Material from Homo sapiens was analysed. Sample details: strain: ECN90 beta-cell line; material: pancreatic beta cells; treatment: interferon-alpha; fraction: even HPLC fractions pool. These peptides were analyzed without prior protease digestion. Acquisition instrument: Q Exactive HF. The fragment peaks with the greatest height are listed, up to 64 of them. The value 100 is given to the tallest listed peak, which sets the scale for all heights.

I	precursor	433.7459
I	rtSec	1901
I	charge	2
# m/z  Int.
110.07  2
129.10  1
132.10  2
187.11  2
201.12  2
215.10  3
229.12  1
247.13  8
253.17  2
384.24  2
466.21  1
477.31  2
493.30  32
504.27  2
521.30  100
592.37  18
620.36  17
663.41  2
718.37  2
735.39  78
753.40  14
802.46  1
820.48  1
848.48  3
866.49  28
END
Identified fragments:
132.10: y1
247.13: y2
753.40: y7
384.24: b4
521.30: b5
620.36: b6
735.39: b7
229.12: y2-18
253.17: b2-17
504.27: b5-17
718.37: b7-17
493.30: a5
592.37: a6
866.49: precursor
187.11: int VD-28
215.10: int VD
110.07: imm H
Sequences that fit:
1. IRGGHVDL	probable
2. RHNLVDL	unlikely
3. LRHNVDL	unlikely
Another sequence also explains some of the peaks.
PTMs: none | Molecular formula: C37H63N13O11 | Matched intensity: 96% | Bonds covered: 5 of 7 | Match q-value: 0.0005 | Organism: Homo sapiens | Neutral mass: 865.477 Da | Residues whose order the peaks leave open: R2-G4